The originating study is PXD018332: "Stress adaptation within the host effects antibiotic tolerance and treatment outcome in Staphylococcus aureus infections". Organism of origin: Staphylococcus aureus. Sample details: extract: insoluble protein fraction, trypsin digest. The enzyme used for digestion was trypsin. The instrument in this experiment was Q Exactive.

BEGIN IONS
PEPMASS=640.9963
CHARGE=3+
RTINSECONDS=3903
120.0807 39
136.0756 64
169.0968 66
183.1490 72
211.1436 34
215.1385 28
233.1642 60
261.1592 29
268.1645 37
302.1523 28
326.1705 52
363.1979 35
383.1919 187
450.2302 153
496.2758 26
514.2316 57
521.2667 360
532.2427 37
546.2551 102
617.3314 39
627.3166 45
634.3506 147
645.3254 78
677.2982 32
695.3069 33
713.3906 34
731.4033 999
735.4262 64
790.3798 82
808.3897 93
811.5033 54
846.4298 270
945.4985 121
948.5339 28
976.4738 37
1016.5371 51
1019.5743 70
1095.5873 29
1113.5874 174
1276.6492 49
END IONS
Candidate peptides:
#1 LTEMGIYPAVDPLASTSR - very high
PTMs: none; Chemical formula: C84H137N21O28S; Precursor mass error: +0.4 ppm; Share of listed intensity explained: 87%; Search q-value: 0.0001; Protein: ATP synthase subunit beta (atpD, P63679); Location: 332-349; Precursor neutral mass: 1919.967 Da; Residues whose order the peaks leave open: L1-T2, E3-G5, T16-R18
Ion assignments:
- 363.1979: y3+
- 450.2302: y4+
- 521.2667: y5+
- 634.3506: y6+
- 731.4033: y7+
- 846.4298: y8+
- 945.4985: y9+
- 1016.5371: y10+
- 1113.5874: y11+
- 1276.6492: y12+
- 215.1385: b2+
- 532.2427: b5+
- 645.3254: b6+
- 808.3897: b7+
- 976.4738: b9+
- 713.3906: y7-H2O+
- 1095.5873: y11-H2O+
- 326.1705: b3-H2O+
- 514.2316: b5-H2O+
- 627.3166: b6-H2O+
- 790.3798: b7-H2O+
- 617.3314: a6+
- 169.0968: int(PA)
- 183.1490: int(PL-CO)
- 211.1436: int(PL)
- 268.1645: int(PAV)
- 302.1523: int(MGI)
- 383.1919: int(PAVD)
- 136.0756: imm(Y)